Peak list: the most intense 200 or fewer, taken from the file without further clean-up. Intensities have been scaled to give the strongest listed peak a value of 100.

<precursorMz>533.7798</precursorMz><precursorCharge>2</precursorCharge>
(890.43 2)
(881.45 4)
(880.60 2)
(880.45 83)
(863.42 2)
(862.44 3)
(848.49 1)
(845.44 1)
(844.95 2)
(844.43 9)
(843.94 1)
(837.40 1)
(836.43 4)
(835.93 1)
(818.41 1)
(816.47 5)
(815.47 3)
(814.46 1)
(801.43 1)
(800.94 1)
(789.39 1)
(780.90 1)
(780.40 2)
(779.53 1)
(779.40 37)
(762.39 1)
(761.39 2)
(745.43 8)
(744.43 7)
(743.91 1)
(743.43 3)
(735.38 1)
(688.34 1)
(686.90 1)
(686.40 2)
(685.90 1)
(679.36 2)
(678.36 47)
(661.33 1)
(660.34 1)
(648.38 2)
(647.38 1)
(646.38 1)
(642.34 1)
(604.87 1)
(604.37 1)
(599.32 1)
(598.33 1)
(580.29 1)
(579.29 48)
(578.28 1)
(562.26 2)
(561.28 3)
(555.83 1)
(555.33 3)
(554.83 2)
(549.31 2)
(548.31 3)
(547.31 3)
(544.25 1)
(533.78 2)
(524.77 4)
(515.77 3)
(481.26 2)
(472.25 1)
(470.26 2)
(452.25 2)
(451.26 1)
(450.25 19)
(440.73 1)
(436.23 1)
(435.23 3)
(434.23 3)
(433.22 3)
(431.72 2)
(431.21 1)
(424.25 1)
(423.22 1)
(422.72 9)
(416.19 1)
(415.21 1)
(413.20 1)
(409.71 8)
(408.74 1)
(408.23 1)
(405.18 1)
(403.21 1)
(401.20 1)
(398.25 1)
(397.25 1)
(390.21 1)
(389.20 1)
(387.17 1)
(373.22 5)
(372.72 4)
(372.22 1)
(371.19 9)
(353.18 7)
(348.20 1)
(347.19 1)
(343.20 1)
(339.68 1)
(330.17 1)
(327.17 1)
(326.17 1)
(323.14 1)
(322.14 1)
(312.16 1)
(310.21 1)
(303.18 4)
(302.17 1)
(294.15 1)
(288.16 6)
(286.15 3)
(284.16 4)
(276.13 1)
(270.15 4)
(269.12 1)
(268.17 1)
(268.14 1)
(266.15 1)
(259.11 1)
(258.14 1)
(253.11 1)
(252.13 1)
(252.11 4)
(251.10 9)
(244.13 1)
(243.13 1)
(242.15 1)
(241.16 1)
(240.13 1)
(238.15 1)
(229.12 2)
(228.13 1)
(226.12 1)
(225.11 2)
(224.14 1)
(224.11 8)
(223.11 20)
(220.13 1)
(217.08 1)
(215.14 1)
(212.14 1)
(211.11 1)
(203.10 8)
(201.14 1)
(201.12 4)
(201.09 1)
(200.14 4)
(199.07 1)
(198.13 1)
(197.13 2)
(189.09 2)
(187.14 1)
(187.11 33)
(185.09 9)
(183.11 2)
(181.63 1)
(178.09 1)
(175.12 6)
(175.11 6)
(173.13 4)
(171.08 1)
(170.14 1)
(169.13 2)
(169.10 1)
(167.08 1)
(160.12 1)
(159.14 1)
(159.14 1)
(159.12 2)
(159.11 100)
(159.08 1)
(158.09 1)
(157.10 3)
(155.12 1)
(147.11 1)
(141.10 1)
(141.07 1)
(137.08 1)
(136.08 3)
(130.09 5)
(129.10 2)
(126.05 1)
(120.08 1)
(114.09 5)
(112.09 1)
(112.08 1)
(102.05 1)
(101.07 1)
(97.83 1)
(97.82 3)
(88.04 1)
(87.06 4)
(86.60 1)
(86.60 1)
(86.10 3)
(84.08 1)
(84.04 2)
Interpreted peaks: 84.04 = imm. E-H2O | 101.07 = imm. Q | 102.05 = imm. E | 112.09 = imm. R-NH3 | 120.08 = imm. F | 158.09 = y1-NH3 | 159.11 = a2 | 169.10 = b2-H2O | 173.13 = internal-VT-CO | 175.11 = internal-TT-CO | 175.12 = y1 | 183.11 = internal-VT-H2O | 185.09 = internal-TT-H2O | 187.11 = b2 | 201.12 = internal-VT | 203.10 = internal-TT | 211.11 = internal-VE-H2O | 229.12 = internal-VE | 270.15 = b3-H2O | 276.13 = internal-FQ | 284.16 = internal-VTT-H2O | 286.15 = y2-NH3 | 288.16 = b3 | 302.17 = internal-VTT | 303.18 = y2 | 312.16 = internal-TVE-H2O | 330.17 = internal-TVE | 339.68 = y5++ | 371.19 = b4-H2O | 387.17 = internal-EFQ-H2O | 389.20 = b4 | 405.18 = internal-EFQ | 431.21 = internal-TTVE | 431.72 = y7-H2O++ | 433.22 = y3-NH3 | 440.73 = y7++ | 450.25 = y3 | 470.26 = b5-H2O | 481.26 = y8-H2O++ | 524.77 = precursor-H2O++ | 533.78 = precursor++ | 561.28 = y4-H2O | 562.26 = y4-NH3 | 579.29 = y4 | 580.29 = y4 13C | 660.34 = y5-H2O | 661.33 = y5-NH3 | 678.36 = y5 | 679.36 = y5 13C | 761.39 = y6-H2O | 779.40 = y6 | 780.40 = y6 13C | 862.44 = y7-H2O | 863.42 = y7-NH3 | 880.45 = y7 | 881.45 = y7 13C
Candidate: SVTTVEFQR
How sure: firm
Modifications: none; Calculated mass: 1065.5455 Da; Precursor mass error: -0.4 ppm; Cleavages seen: 7 of 8; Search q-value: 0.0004; Source protein: Light-harvesting complex-like protein OHP2, chloroplastic (OHP2, Q9FEC1); Protein positions: 91-99; Organism: Arabidopsis thaliana

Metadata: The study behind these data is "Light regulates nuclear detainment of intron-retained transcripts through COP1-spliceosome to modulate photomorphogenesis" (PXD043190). Species: Arabidopsis thaliana. Recorded for this sample: genotype: DCS3 overexpression (HA tag); treatment: immunoprecipitation bait DCS3 (HA tag). Enzyme: trypsin. Instrument = Orbitrap Fusion; fragmentation = HCD.